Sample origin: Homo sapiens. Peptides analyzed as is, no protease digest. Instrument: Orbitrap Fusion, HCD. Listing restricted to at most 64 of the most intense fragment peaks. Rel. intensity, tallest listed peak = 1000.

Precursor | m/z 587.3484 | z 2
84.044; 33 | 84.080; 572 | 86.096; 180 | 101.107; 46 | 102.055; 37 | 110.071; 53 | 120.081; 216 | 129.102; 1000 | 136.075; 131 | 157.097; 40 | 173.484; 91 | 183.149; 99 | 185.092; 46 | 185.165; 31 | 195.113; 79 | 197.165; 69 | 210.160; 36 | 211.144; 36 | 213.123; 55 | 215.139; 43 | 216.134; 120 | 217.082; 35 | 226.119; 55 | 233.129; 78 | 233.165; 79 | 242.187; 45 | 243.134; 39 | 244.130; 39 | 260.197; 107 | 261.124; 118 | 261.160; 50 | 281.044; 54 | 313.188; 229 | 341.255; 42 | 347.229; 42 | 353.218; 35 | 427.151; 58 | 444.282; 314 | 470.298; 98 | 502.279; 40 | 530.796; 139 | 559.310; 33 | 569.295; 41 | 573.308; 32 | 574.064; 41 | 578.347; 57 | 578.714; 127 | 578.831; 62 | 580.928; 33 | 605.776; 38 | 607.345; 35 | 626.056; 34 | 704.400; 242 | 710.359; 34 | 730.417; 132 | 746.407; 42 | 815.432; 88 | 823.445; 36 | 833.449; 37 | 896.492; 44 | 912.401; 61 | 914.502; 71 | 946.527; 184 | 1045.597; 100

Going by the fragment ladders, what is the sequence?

The precursor at m/z 587.3484 with charge 2+ has a neutral mass of 1172.682 Da.

y ions, from the C-terminus, starting at water plus a proton (19.018):
y2 260.197: +241.179 = possibly K + L/I
y3 347.229: +87.032 = S
y4 444.282: +97.053 = P
y5 607.345: +163.063 = Y
y6 704.400: +97.055 = P
y7 833.449: +129.049 = E
y8 946.527: +113.078 = L/I
y9 1045.597: +99.070 = V
Beyond the last y ion, up to the whole peptide (MH+): 128.09 = K

b series, N-terminal end first, starting from the mass of a proton (1.007):
b(n) 341.255: +340.248 = a gap that this step does not resolve
b(n) 470.298: +129.043 = E
b(n) 730.417: +260.119 = possibly L/I + M(+15.99), or P + Y
b(n) 914.502: +184.085 = possibly P + S
MH+ less water exceeds the last b ion by 241.18, corresponding to possibly K + L/I

Together the steps give KVLEPYPS<241.179>, with each open stretch written as its mass. L stands for leucine or isoleucine, which have the same mass.

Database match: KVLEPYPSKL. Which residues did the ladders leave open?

241.179 = KL (calculated 241.179)
Whole peptide: calculated 1172.681 Da, measured 1172.682.

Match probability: 99%
Interpreted peaks:
  84.044 imm(E-18)
  84.080 imm(K-17)
  86.096 imm(L/I)
  101.107 a1
  102.055 imm(E)
  136.075 imm(Y)
  210.160 b2-18
  211.144 b2-17
  242.187 y2-18
  260.197 y2
  313.188 internal PSK
  341.255 b3
  347.229 y3
  444.282 y4
  470.298 b4
  573.308 internal PYPSK
  578.347 precursor-18^2+
  578.831 precursor-17^2+
  607.345 y5
  704.400 y6
  730.417 b6
  815.432 y7-18
  833.449 y7
  896.492 b8-18
  914.502 b8
  946.527 y8
  1045.597 y9